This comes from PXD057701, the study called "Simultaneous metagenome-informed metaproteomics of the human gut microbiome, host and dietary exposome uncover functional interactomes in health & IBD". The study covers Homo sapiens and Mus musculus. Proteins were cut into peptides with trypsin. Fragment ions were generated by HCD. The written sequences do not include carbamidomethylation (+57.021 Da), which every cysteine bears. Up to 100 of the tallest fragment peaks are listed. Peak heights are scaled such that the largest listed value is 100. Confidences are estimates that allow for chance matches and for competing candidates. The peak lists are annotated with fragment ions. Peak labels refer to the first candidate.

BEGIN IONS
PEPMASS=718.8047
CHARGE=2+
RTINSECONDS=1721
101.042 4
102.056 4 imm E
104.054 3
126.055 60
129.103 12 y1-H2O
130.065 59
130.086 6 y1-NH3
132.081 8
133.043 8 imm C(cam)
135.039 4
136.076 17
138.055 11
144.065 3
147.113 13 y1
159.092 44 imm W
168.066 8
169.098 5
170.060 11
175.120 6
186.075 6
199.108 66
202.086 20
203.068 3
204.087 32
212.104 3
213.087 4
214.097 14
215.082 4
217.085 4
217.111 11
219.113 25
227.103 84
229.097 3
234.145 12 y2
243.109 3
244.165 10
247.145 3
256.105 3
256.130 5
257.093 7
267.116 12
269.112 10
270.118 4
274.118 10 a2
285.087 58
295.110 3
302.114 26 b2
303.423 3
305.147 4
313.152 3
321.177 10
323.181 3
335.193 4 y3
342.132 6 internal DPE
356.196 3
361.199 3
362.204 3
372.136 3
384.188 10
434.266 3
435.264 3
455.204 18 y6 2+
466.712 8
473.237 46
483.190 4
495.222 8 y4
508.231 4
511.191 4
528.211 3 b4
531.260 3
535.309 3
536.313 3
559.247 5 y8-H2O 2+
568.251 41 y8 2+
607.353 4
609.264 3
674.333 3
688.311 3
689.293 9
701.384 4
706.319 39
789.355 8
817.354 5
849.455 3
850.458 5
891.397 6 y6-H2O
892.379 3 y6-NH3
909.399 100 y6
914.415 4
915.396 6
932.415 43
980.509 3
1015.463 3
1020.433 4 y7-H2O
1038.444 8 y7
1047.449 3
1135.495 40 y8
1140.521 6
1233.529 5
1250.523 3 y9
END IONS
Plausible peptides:
  WDPEPN(hexnac)CTSK - 75%
  other - 25%
Observed mass: 1435.595 Da